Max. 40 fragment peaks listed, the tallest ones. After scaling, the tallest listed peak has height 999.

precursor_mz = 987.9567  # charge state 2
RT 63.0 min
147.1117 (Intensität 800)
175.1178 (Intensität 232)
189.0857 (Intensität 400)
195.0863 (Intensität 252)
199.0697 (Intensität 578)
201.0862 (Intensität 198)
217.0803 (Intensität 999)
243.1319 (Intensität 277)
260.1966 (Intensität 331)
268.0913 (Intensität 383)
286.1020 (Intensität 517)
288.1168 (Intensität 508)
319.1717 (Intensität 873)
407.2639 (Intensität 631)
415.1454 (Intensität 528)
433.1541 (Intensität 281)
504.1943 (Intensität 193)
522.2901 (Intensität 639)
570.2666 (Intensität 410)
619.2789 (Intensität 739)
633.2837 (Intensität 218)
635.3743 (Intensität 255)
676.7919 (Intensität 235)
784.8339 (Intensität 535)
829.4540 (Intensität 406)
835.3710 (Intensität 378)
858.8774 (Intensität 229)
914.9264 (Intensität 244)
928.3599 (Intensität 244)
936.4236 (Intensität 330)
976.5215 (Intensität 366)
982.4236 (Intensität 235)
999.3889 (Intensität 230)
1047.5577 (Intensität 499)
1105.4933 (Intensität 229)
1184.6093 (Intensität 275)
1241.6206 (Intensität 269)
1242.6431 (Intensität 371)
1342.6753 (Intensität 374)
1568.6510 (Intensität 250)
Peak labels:
147.1117,y(1)
260.1966,y(2)
407.2639,y(3)
522.2901,y(4)
635.3743,y(5)
829.4540,y(7)
976.5215,y(8)
1047.5577,y(9)
1184.6093,y(10)
1241.6206,y(11)
1342.6753,y(12)
217.0803,b(2)
433.1541,b(4)
504.1943,b(5)
928.3599,b(9)
999.3889,b(10)
1568.6510,b(15)
784.8339,b(15)++
199.0697,b(2)-H2O
286.1020,b(3)-H2O
415.1454,b(4)-H2O
189.0857,a(2)
195.0863,internal GH
201.0862,internal EA
288.1168,internal SEA
Peptide candidates:
- DTSEAETGHAFGHLDFLK	99%
Mods: none
Elemental formula: C87H127N23O30
Calculated mass: 1973.9119 Da
Bonds covered: 14 of 17
Precursor neutral mass: 1973.899 Da
Residues the ladder does not order: D1-T2, S3-E4, G12-H13

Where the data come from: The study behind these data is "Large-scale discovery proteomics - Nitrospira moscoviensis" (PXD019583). The sample was sourced from Nitrospira moscoviensis. Sample conditions: run type: fraction series; strain: M-1; genome: NZ_CP011801.1; material: cells; medium: NOB mineral salts medium with nitrite; setting: membrane bioreactor, steady state; extract: soluble protein fraction, high pH reversed-phase fractionated; fraction: high pH fraction 4. Digestion: trypsin. Instrument used: Q Exactive.